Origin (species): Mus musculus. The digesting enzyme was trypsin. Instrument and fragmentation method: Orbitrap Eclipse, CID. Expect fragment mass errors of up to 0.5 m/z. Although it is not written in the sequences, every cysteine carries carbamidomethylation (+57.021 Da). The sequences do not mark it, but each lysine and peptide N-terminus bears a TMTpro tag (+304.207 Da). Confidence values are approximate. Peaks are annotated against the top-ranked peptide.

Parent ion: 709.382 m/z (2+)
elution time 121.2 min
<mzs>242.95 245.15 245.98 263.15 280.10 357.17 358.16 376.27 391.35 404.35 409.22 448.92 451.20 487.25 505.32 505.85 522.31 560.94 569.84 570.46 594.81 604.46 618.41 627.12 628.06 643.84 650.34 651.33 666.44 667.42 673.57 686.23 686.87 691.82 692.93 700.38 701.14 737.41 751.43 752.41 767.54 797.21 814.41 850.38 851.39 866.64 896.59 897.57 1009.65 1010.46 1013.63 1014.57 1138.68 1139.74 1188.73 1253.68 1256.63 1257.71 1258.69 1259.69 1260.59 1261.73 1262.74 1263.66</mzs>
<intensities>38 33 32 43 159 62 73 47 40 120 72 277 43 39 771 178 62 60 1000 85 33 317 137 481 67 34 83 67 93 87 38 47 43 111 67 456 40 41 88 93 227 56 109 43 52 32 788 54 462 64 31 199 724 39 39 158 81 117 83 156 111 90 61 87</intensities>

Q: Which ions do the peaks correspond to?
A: 280.10 [y2+ +NF], 409.22 [y3+ +E], 522.31 [y4+ +L], 814.41 [y6+ +YE], 1014.57 [y8+ +TV], 404.35 [b1+ +V], 505.32 [b2+ +T], 604.46 [b3+ +V], 767.54 [b4+ +Y], 896.59 [b5+ +E], 1009.65 [b6+ +L], 1138.68 [b7+ +E], 263.15 [y2-NH3+], 487.25 [b2-H2O+], 376.27 [a1+], 700.38 [prec-H2O++], 897.57 [b5+ isotope], 1010.46 [b6+ isotope], 1139.74 [b7+ isotope]

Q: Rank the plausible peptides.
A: VTVYELENF (0.99)

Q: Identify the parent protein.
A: Beta-crystallin B3 (Crybb3, Q9JJU9), residues 26 to 34.

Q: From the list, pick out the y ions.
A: y2, y3, y4, y6 and y8.

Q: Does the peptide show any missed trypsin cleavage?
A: It has none.